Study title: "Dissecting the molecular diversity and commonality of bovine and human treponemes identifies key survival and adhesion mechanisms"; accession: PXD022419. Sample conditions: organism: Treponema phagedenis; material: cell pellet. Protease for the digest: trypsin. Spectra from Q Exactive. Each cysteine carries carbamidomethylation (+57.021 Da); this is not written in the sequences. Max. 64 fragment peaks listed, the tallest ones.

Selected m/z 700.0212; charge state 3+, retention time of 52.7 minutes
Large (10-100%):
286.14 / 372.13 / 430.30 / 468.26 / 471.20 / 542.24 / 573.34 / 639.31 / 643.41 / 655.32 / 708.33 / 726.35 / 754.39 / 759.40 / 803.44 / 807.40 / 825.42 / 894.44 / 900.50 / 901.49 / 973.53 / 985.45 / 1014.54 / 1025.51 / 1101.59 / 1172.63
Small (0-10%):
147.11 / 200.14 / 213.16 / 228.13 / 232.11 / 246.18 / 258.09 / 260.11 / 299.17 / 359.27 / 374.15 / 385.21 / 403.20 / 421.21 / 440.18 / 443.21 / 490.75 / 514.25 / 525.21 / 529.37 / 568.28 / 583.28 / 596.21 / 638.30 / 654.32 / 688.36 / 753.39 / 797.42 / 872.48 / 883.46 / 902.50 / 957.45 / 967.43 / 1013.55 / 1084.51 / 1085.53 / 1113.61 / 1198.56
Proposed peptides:
* KYEFASVCVNPCNVAIVK | 0.99
Modified residues: only the fixed ones
Chemical formula: C93H148N24O27S2
Calculated mass: 2097.0387 Da
Mass error: +1.5 ppm
Share of listed intensity explained: 62%
Bonds covered: 15 of 17
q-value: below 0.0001
Neutral mass: 2097.042 Da
Order not fixed by the main ion series: K1-E3
Marked peaks:
* 147.11 = y_1
* 213.16 = int. IV
* 232.11 = int. VC-CO
* 246.18 = y_2
* 258.09 = int. PC
* 260.11 = int. VC
* 359.27 = y_3
* 372.13 = int. NPC
* 374.15 = int. CVN
* 403.20 = b_3-H2O
* 421.21 = b_3
* 430.30 = y_4
* 440.18 = int. YEF
* 471.20 = int. CVNP
* 529.37 = y_5
* 542.24 = int. PCNVA
* 568.28 = b_4
* 639.31 = b_5
* 643.41 = y_6
* 655.32 = int. PCNVAI
* 708.33 = b_6-H2O
* 726.35 = b_6
* 797.42 = a_7
* 803.44 = y_7
* 807.40 = b_7-H2O
* 825.42 = b_7
* 900.50 = y_8
* 957.45 = a_8
* 967.43 = b_8-H2O
* 985.45 = b_8
* 1014.54 = y_9
* 1084.51 = b_9
* 1113.61 = y_10
* 1198.56 = b_10
Looks chimeric with: NLAQTLADTPSLR/2 at m/z 700.38, with b_2 228.13, b_3 299.17, y_5 573.34, y_6 688.36, y_7 759.40, y_8 872.48, y_9 973.53, y_10 1101.59, y_11 1172.63